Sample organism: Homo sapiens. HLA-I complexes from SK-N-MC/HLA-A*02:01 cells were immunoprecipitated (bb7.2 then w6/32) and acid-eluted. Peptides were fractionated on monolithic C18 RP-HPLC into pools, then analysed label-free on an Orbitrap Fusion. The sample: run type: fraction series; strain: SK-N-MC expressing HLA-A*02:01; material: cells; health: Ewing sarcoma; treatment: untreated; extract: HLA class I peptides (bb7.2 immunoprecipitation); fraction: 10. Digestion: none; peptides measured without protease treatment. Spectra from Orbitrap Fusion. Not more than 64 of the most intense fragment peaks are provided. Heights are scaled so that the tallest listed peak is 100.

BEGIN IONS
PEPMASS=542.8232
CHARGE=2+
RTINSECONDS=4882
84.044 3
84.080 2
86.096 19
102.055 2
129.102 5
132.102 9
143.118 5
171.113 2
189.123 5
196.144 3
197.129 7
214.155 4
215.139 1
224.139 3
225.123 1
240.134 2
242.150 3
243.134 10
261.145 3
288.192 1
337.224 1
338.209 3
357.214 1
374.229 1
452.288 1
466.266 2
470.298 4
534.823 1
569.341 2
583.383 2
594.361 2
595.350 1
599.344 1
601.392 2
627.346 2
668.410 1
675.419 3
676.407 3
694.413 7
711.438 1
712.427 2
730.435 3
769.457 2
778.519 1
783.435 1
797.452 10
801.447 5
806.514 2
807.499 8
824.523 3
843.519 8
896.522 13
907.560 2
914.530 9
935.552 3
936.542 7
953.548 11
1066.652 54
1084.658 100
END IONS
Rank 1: GLLERVEVGL (confidence 99%)
Molecular formula: C48H85N13O15 | Precursor error: +2.8 ppm | Matched intensity: 26% | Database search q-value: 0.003 | From protein: Pre-mRNA-splicing factor ATP-dependent RNA helicase DHX16 (DHX16, O60231) | Residues: 920-929
Assigned peaks:
* 84.044 = immonium E-H2O
* 86.096 = immonium L/I
* 102.055 = immonium E
* 132.102 = y1
* 143.118 = a2
* 171.113 = b2
* 189.123 = y2
* 288.192 = y3
* 569.341 = b5
* 668.410 = b6
* 769.457 = a7
* 783.435 = y7-H2O
* 797.452 = b7
* 801.447 = y7
* 896.522 = b8
* 914.530 = y8
* 953.548 = b9
Probable second peptide in the scan: QLLEKVIEL [z=2] - b2 242.150, y2 261.145, y3 374.229, y5 601.392, b6 711.438, y6 730.435, b7 824.523, y7 843.519